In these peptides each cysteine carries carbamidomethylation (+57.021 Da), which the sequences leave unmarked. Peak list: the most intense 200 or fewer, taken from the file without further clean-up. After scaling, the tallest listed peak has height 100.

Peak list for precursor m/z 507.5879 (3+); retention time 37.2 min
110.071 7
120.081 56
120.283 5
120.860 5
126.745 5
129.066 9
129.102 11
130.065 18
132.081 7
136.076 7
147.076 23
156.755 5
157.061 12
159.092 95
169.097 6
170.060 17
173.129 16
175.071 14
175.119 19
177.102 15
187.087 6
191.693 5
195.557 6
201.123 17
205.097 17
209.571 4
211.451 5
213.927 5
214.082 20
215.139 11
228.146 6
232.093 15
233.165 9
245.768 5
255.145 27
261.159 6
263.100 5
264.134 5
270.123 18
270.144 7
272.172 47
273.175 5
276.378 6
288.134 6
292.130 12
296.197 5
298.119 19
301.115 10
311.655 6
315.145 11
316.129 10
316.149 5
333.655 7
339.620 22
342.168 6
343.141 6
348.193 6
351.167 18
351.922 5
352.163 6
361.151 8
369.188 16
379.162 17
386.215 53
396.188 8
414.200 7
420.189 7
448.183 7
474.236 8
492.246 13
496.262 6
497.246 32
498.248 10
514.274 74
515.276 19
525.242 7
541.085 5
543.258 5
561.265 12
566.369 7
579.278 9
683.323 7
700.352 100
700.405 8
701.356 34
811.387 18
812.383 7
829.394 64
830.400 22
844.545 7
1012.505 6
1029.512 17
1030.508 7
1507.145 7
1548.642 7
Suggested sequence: SSGFLSIEWQNPR
Certainty: secure
Close rivals: none in contention
Mods: none
Elemental formula: C68H101N19O21
Error: -0.0 ppm
Explained intensity: 75%
Bonds covered: 11 of 12
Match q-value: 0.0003
Interpreted peaks:
- 120.08: imm(F)
- 147.08: a2
- 157.06: b2-H2O
- 159.09: imm(W)
- 173.13: int. LS-CO
- 175.07: b2
- 175.12: y1
- 177.10: int. GF-CO
- 201.12: int. LS
- 205.10: int. GF
- 214.08: b3-H2O
- 232.09: b3
- 233.17: int. FL-CO
- 255.15: y2-NH3
- 261.16: int. FL
- 272.17: y2
- 273.18: y2 M+1
- 288.13: int. EW-CO
- 292.13: int. SGF
- 298.12: int. EW-H2O
- 315.15: int. WQ
- 316.13: int. EW
- 316.15: int. WQ M+1
- 342.17: y5-NH3++
- 348.19: int. FLS
- 351.17: a4
- 361.15: b4-H2O
- 369.19: y3-NH3
- 379.16: b4
- 386.22: y3
- 474.24: b5-H2O
- 492.25: b5
- 496.26: y4-H2O
- 497.25: y4-NH3
- 498.25: y4-NH3 M+1
- 514.27: y4
- 515.28: y4 M+1
- 561.27: b6-H2O
- 579.28: b6
- 683.32: y5-NH3
- 700.35: y5
- 701.36: y5 M+1
- 811.39: y6-H2O
- 812.38: y6-H2O M+1
- 829.39: y6
- 830.40: y6 M+1
- 1029.51: y8
- 1030.51: y8 M+1

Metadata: Protein digestion was performed with trypsin. Spectra were acquired on Q Exactive.